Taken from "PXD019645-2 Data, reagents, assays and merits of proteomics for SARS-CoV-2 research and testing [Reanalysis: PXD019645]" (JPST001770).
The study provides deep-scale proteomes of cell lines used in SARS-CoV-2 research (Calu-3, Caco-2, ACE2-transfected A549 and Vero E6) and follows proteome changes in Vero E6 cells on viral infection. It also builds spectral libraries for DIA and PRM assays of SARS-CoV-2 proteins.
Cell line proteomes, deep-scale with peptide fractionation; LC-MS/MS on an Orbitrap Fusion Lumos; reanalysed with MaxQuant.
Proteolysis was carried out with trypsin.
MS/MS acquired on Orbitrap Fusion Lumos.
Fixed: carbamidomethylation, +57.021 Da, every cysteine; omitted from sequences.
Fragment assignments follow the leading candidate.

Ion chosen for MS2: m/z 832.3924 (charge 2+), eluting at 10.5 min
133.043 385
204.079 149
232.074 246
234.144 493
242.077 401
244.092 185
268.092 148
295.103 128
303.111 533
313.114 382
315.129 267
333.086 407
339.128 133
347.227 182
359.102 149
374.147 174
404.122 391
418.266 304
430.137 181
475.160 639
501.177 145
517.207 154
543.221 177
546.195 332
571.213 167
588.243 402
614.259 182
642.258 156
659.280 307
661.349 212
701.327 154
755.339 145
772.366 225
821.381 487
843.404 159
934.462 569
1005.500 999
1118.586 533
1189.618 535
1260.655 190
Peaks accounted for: y2 +SK 234.144; y3 +I 347.227; y4 +A 418.266; y6 +NE 661.349; y7 +C 821.381; y8 +L 934.462; y9 +A 1005.500; y10 +L 1118.586; y11 +A 1189.618; y12 +A 1260.655; b3 +GDC 333.086; b4 +A 404.122; b5 +A 475.160; b6 +A 546.195; b7 +L 659.280; b9 +AL 843.404; CA-CO internal 204.079; CA internal 232.074; NE internal 244.092; CAA internal 303.111; NEA internal 315.129; CAAA internal 374.147; LCNE internal 517.207; C(cam) immonium 133.043
Candidates: {"GDCAAALALCNEAISK": "99%"}
Modified residues: only the fixed ones
Elemental formula: C67H114N20O25S2
Precursor neutral mass: 1662.770 Da
Stretches of unproven order: G1-C3, N11-E12, S15-K16